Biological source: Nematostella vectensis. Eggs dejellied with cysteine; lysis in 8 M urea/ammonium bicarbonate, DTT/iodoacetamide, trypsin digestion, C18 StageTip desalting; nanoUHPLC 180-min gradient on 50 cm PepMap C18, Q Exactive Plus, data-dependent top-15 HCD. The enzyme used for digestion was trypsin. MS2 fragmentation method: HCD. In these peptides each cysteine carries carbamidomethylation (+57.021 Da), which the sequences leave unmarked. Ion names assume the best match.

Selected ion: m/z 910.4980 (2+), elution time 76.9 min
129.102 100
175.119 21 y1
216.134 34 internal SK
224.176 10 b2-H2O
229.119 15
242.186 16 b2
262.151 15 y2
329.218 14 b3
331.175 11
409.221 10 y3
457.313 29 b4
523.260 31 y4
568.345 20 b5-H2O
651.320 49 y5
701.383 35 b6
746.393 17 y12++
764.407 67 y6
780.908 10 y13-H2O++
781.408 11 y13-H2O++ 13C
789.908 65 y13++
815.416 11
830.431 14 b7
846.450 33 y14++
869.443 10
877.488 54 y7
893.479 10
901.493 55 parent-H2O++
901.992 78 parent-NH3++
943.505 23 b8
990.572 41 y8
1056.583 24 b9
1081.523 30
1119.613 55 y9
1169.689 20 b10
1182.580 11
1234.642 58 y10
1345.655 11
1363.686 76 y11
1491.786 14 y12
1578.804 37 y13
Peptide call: KLSKEDELLLQNFSR (99%)
Theoretical neutral mass: 1818.9840 Da
Protein: Translocon-associated protein subunit gamma (NEMVEDRAFT_v1g243762, A7S9J2)
Protein positions: 6-20
Taxon: Nematostella vectensis
Measured neutral mass: 1818.981 Da